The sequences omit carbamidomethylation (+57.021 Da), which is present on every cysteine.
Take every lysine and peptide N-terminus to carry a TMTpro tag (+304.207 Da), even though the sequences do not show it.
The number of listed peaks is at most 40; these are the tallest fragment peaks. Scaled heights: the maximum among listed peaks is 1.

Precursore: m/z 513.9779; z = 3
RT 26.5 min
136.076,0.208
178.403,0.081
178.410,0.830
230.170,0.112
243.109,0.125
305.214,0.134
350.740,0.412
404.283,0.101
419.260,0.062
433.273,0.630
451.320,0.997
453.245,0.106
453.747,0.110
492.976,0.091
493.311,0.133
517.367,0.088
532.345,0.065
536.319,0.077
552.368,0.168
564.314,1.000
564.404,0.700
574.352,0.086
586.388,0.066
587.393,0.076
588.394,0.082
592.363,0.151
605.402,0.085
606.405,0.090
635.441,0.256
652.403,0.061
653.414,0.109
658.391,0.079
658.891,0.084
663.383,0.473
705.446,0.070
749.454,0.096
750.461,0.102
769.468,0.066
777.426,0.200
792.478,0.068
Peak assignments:
m/z 451.320: y1
m/z 564.404: y2
m/z 635.441: y3
m/z 433.273: b1
m/z 777.426: b4
m/z 305.214: tag ion
Top candidate: QLCAQALK (near certain, 99%)
Modified residues: only the fixed ones
Formula: C55[13C]14H120N14[15N]4O18S
Explained intensity: 34%
Backbone bonds with an ion: 5 of 7
Observed mass: 1538.912 Da
Residues the ladder does not order: L2-A4

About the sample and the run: Taxon: Homo sapiens. Sample details: strain: HCT116; material: cell lysate; extract: soluble fraction after 48-58 °C heat gradient; multiplexed treatments: water control, O-acetyl-ADP-ribose, ADP-ribose, nicotinamide, NAD, AMP (1 mM each). Proteolytic enzyme: trypsin. How were the spectra acquired? On Orbitrap Fusion Lumos, using HCD.